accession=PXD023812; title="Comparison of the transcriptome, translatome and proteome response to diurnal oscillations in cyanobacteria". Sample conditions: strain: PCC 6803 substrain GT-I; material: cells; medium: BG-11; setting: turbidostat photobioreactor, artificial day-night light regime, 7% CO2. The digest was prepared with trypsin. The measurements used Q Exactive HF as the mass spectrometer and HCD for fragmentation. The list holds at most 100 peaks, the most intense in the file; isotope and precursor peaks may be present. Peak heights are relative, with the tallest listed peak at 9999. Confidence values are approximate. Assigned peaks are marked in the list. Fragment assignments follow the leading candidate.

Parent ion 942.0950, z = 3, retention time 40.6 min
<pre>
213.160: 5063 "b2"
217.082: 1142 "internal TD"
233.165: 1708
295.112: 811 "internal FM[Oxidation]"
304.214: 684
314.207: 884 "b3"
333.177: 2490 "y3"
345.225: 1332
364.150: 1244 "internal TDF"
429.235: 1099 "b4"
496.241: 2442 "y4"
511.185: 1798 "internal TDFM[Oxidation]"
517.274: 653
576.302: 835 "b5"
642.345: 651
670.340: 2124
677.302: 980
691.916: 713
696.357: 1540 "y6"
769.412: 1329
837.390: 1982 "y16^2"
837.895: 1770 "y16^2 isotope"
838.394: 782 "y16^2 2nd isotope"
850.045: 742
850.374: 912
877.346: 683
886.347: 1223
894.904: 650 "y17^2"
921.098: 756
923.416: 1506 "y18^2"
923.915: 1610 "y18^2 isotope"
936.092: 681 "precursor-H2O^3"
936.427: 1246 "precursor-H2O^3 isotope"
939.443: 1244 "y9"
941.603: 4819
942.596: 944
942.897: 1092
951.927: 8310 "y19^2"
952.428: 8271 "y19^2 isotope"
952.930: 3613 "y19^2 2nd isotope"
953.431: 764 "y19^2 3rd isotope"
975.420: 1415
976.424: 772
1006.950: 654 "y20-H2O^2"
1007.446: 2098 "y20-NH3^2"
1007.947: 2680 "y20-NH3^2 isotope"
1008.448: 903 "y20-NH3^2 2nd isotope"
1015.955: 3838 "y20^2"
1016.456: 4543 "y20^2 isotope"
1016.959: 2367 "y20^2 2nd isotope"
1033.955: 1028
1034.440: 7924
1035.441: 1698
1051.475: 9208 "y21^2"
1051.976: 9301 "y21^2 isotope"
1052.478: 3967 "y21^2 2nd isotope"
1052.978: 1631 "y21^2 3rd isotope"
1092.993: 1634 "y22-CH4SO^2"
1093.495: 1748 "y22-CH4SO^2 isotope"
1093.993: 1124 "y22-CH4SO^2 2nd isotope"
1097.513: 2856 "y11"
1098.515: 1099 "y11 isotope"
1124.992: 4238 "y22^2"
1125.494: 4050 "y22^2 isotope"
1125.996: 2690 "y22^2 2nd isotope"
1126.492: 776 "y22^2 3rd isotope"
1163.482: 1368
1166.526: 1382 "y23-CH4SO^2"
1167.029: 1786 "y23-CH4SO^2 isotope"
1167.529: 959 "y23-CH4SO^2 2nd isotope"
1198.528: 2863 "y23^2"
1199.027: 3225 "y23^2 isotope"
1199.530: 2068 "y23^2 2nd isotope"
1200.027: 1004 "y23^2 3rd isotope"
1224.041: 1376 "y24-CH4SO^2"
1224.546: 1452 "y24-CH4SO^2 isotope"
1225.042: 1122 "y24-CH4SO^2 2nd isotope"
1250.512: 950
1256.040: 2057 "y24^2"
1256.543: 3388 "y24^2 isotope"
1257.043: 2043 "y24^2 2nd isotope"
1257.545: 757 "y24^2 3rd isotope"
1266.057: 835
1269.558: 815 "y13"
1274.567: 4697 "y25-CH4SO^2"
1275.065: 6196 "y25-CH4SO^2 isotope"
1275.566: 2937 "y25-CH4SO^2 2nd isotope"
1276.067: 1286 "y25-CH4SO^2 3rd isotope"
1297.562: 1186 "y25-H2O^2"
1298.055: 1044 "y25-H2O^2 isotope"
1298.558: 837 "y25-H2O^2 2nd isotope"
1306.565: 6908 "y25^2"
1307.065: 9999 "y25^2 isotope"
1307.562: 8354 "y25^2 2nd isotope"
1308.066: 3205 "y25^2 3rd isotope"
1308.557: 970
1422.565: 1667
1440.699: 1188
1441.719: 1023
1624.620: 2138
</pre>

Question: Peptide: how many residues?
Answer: 27 amino acid residues.

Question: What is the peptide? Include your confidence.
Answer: VITDFM[Oxidation]AQGGDFTRGN[Deamidated]GTGGESIYGEK
Posterior probability: 98%

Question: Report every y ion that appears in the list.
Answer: y3, y4, y6, y9, y11, y13, y16, y17, y18, y19, y20, y21, y22, y23, y24 and y25.